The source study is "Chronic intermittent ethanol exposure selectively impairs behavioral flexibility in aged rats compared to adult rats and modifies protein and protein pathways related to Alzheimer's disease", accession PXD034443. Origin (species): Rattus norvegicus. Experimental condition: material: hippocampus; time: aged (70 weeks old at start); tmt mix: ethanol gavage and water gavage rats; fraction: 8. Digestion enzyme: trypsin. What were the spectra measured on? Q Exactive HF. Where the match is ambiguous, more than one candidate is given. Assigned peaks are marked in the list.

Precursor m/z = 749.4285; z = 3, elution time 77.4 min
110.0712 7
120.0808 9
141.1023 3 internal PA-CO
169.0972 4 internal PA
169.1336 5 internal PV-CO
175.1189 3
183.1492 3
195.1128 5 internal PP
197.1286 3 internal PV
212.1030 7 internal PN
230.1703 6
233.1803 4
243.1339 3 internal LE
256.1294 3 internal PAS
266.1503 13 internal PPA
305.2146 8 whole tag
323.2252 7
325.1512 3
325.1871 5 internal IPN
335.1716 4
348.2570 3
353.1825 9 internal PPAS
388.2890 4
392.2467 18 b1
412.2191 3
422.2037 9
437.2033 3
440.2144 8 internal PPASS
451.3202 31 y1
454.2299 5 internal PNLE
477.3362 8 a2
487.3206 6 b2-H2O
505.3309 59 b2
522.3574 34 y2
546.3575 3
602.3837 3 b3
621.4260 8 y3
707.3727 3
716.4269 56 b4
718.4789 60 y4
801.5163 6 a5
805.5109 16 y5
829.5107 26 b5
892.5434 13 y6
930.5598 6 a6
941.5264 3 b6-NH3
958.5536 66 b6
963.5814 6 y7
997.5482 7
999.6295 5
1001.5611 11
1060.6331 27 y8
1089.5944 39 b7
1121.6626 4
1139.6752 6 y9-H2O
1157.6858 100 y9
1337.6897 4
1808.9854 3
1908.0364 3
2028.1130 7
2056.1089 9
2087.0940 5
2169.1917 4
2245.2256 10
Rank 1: [TMTpro]-SIPNLEMPPASSPVAK[TMTpro] (confident)
Modified residues: a TMTpro tag on the N-terminus and a TMTpro tag on K16 | Chemical formula: C88[13C]14H170N20[15N]4O29S | Calculated monoisotopic mass: 2245.2637 Da | Mass error: -0.0 ppm | Intensity explained: 82% | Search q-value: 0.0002 | Source protein: Similar to KIAA1217 (Predicted), isoform CRA_b (RGD1563437_predicted, A6JMB2) | Residues: 865-880 | Measured neutral mass: 2245.264 Da | Residues whose order the peaks leave open: none